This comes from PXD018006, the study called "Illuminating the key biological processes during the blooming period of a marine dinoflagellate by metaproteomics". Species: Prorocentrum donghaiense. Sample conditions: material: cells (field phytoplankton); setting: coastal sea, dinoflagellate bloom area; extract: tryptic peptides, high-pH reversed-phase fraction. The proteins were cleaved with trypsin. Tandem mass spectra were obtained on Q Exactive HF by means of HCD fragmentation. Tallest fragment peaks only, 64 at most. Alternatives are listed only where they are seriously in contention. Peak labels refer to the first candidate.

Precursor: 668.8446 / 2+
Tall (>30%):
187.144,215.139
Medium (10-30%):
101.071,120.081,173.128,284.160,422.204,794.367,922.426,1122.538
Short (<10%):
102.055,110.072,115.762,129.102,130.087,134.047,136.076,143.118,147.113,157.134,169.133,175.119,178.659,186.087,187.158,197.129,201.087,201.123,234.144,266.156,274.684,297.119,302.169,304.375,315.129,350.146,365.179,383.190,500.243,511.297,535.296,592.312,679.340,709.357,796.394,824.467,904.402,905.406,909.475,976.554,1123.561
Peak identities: no assignments
Hits: unassigned